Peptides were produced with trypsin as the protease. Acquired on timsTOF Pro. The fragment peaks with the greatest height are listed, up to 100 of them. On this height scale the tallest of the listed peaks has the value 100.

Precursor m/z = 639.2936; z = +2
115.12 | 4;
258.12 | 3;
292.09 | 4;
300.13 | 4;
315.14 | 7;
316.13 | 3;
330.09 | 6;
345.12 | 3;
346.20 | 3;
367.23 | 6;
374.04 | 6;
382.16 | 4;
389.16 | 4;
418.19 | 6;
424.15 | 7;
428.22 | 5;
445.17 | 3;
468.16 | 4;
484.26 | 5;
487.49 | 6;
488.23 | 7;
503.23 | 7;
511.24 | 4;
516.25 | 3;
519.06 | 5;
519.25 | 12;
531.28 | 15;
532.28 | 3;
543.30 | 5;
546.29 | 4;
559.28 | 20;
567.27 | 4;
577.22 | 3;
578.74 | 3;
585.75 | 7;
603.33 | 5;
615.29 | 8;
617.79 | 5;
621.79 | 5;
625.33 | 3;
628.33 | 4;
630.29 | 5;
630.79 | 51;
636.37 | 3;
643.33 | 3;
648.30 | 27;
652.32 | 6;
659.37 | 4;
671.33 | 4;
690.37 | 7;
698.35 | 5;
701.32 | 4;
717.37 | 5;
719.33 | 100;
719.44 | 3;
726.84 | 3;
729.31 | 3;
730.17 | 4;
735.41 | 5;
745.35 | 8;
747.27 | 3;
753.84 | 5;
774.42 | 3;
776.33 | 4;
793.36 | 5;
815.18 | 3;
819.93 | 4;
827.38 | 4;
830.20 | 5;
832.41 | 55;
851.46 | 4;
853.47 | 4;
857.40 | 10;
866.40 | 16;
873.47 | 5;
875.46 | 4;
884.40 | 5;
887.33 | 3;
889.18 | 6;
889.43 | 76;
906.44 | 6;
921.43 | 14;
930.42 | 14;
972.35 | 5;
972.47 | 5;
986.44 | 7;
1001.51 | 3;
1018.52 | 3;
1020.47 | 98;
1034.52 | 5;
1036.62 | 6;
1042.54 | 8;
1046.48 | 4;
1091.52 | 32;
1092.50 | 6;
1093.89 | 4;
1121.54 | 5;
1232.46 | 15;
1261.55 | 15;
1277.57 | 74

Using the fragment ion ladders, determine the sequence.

Given a precursor m/z of 639.2936 and a charge of 2+, the neutral mass equals 1276.573 Da.

Starting from water plus a proton (19.018), the y series reads from the C-terminus:
y 519.25: +500.23 = a stretch of undetermined residues
y 648.30: +129.05 = E
y 719.33: +71.03 = A
y 832.41: +113.08 = L/I
y 889.43: +57.02 = G
y 1020.47: +131.04 = M
y 1091.52: +71.05 = A
Subtract the last y ion from the whole peptide (MH+): 186.06 = W

The b series goes from the N-terminus, and its starting value is a proton (1.007):
b2 258.12: +257.11 = possibly A + W, or E + Q (order not shown)
b3 389.16: +131.04 = M
b5 559.28: +170.12 = possibly A + V, or G + L/I (order not shown)

Putting the steps together: WAMGLAE[500.23 Da]. This is not a full sequence. Each L may be isoleucine.

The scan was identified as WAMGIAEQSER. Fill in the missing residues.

QSER weighs 500.234, for the gap of 500.23.
Peptide mass: 1276.587 Da (calculated).

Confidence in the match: 99%
Peak assignments: y4 (519.25), y5 (648.30), y6 (719.33), y7 (832.41), y8 (889.43), y9 (1020.47), y10 (1091.52), b2 (258.12), b3 (389.16), b5 (559.28), y6-H2O (701.32), parent-H2O++ (630.29), parent-NH3++ (630.79)